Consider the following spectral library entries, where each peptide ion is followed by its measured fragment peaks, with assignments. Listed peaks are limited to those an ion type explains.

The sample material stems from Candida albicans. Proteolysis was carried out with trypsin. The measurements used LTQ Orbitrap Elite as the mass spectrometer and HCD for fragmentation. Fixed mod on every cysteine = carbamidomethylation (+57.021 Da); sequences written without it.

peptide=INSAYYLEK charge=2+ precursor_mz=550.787
102.056	19.06 <immonium E>
129.103	86.04 <y1-H2O>
130.087	49.27 <y1-NH3>
136.076	100.00 <immonium Y>
147.114	79.06 <y1>
200.141	17.38 <a2>
211.109	29.63 <b2-NH3>
228.136	35.94 <b2>
258.146	74.00 <y2-H2O>
276.157	37.29 <y2>
297.156	9.92 <b3-H2O>
322.141	38.84 <internal SAY>
389.242	46.82 <y3>
398.175	13.46 <internal AYY>
436.185	15.74 <internal NSAY>
485.205	20.39 <internal SAYY>
715.370	37.14 <y5>
786.406	19.65 <y6>
873.440	53.51 <y7>
969.464	16.30 <y8-H2O>
970.456	24.65 <y8-NH3>
987.483	42.86 <y8>
Match confidence: near certain

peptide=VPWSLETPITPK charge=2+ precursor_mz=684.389
102.056	16.21 <immonium E>
129.103	93.34 <y1-H2O>
130.087	39.18 <y1-NH3>
147.114	77.02 <y1>
159.093	63.02 <immonium W>
169.135	53.61 <a2>
197.130	45.75 <b2>
226.155	15.72 <y2-H2O>
244.167	100.00 <y2>
294.183	16.09 <internal TPI-H2O>
312.193	16.56 <internal TPI>
345.217	24.66 <y3>
371.174	16.93 <internal PWS>
555.355	27.25 <y5>
634.854	23.75 <y11++>
656.402	20.08 <y6>
785.442	18.89 <y7>
898.537	17.92 <y8>
985.564	61.86 <y9>
1171.643	32.40 <y10>
Match confidence: near certain

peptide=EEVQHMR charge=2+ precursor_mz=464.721
101.072	19.17 <immonium Q>
102.056	19.56 <a1>
110.072	100.00 <immonium H>
158.093	13.86 <y1-NH3>
175.120	64.03 <y1>
231.099	19.10 <a2>
241.084	14.14 <b2-H2O>
259.094	31.86 <b2>
306.161	23.15 <y2>
443.222	31.09 <y3>
455.712	15.51 <precursor-H2O++>
571.279	43.47 <y4>
670.350	26.81 <y5>
Match confidence: near certain

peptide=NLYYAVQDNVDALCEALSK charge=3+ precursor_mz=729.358
101.072	26.34 <immonium Q>
102.056	28.05 <immonium E>
129.103	35.38 <y1-H2O>
130.087	14.60 <y1-NH3>
133.044	10.35 <immonium C(cam)>
136.077	100.00 <immonium Y>
143.119	10.88 <internal AV-CO>
147.114	28.59 <y1>
157.135	11.58 <internal AL-CO>
171.115	10.78 <internal AV>
173.093	8.21 <internal EA-CO>
185.130	9.02 <internal AL>
200.141	86.62 <a2>
201.088	13.13 <internal EA>
201.124	16.21 <y4-NH3++>
228.136	42.41 <b2>
230.079	10.60 <internal DN>
234.147	27.49 <y2>
235.109	11.66 <internal YA>
244.094	9.89 <internal QD>
290.083	10.74 <internal CE>
299.141	15.26 <internal YY-CO>
327.135	15.42 <internal YY>
347.231	11.62 <y3>
361.120	18.32 <internal CEA>
391.201	36.69 <b3>
398.171	9.28 <internal YYA>
418.268	13.31 <y4>
547.317	9.86 <y5>
625.301	16.48 <b5>
707.344	39.26 <y6>
724.378	8.56 <b6>
820.429	15.42 <y7>
891.465	12.41 <y8>
1006.493	37.87 <y9>
Match confidence: near certain

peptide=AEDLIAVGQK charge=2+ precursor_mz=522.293
101.072	29.15 <immonium Q>
102.056	49.31 <immonium E>
129.103	100.00 <y1-H2O>
130.087	52.75 <y1-NH3>
147.114	88.67 <y1>
173.093	74.09 <a2>
201.088	45.46 <b2>
228.135	14.65 <internal AVG>
316.116	59.08 <b3>
332.195	42.57 <y3>
431.264	21.88 <y4>
502.302	44.25 <y5>
615.386	28.85 <y6>
843.499	26.54 <y8>
Match confidence: near certain

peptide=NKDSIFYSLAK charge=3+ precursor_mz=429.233
120.082	100.00 <immonium F>
129.103	46.53 <y1-H2O>
130.087	22.81 <y1-NH3>
136.077	78.08 <immonium Y>
147.114	32.62 <y1>
201.124	11.54 <y2-NH3>
218.151	17.49 <y2>
226.120	4.39 <b2-NH3>
243.148	4.29 <b2>
251.104	6.75 <internal YS>
283.145	6.29 <internal FY-CO>
311.140	3.83 <internal FY>
331.235	6.15 <y3>
358.175	5.17 <b3>
380.162	4.87 <internal FYS-H2O>
398.173	3.84 <internal FYS>
418.269	16.63 <y4>
427.193	4.43 <b4-H2O>
445.205	8.04 <b4>
558.290	5.21 <b5>
581.333	13.56 <y5>
728.404	6.91 <y6>
Match confidence: near certain